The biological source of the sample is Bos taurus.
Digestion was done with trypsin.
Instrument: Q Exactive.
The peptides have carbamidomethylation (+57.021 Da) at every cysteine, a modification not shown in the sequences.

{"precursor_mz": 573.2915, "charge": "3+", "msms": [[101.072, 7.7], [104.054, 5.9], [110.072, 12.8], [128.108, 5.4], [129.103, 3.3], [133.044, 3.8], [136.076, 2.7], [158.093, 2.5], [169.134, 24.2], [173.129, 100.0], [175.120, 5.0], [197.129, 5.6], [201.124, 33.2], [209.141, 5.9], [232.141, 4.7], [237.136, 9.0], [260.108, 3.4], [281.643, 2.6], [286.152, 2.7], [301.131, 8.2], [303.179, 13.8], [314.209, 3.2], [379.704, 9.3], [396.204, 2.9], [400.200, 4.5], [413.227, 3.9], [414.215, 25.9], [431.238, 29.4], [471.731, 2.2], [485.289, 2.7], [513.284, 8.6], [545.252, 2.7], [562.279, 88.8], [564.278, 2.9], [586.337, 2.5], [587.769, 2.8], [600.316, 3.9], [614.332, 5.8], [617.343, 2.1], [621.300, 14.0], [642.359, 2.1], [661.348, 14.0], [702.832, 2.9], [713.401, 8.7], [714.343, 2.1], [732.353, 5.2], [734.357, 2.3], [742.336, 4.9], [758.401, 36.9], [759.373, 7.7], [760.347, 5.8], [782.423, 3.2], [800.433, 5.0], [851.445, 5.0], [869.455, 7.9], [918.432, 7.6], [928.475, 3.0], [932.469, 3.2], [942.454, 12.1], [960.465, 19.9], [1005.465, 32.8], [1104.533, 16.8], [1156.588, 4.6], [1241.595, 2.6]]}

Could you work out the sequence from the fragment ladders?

Precursor m/z = 573.2915, charge = 3+, neutral mass = 1716.853 Da.

Stepping through the y ions from the C-terminus, beginning from water plus a proton (19.018):
y1 175.120: +156.102 = R
y2 232.141: +57.021 = G
y3 303.179: +71.038 = A
y4 431.238: +128.059 = Q
y5 562.279: +131.041 = M
y6 661.348: +99.069 = V
y7 758.401: +97.053 = P
y8 918.432: +160.031 = C(+57.02)
y9 1005.465: +87.033 = S
y10 1104.533: +99.068 = V
y11 1241.595: +137.062 = H
How far from the last y ion to MH+? 476.26 = a gap of unknown composition

b series read N-terminus first; origin at a proton (1.007):
b2 201.124: +200.117 = a gap consistent with L/I + S, or T + V
b3 314.209: +113.085 = L/I
b5 614.332: +300.123 = a gap consistent with H + Y, or N + W
b6 713.401: +99.069 = V
b7 800.433: +87.032 = S
b8 960.465: +160.032 = C(+57.02)
b10 1156.588: +196.123 = a gap consistent with P + V

Given the precursor mass, the b ion at 314.209 and the y ion at 1241.595 break bonds that are 163.06 apart: Y

Reading, N- to C-terminus: [200.117]LYHVSCPVMQAGR (unresolved stretches are given as masses). Read L as L or I.

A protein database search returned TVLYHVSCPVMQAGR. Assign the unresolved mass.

The gap of 200.117 is TV, calculated 200.116.
Total: 1716.844 Da calculated, 1716.853 Da from the precursor.

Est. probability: 99%
Fragment annotation:
- y1, 175.120
- y2, 232.141
- y3, 303.179
- y4, 431.238
- y5, 562.279
- y5++, 281.643
- y6, 661.348
- y7, 758.401
- y7++, 379.704
- y8, 918.432
- y9, 1005.465
- y10, 1104.533
- y11, 1241.595
- y11++, 621.300
- y12++, 702.832
- y13++, 759.373
- b2, 201.124
- b3, 314.209
- b5, 614.332
- b6, 713.401
- b7, 800.433
- b8, 960.465
- b10, 1156.588
- y1-NH3, 158.093
- y3-NH3, 286.152
- y4-H2O, 413.227
- y4-NH3, 414.215
- y5-NH3, 545.252
- b7-H2O, 782.423
- b8-H2O, 942.454
- b8-H2O++, 471.731
- a2, 173.129
- a5, 586.337
- a8, 932.469
- PV-CO internal, 169.134
- PV internal, 197.129
- HV-CO internal, 209.141
- HV internal, 237.136
- MQ internal, 260.108
- YH internal, 301.131
- YHV internal, 400.200
- VLYH internal, 513.284
- Q immonium, 101.072
- M immonium, 104.054
- H immonium, 110.072
- C(cam) immonium, 133.044
- Y immonium, 136.076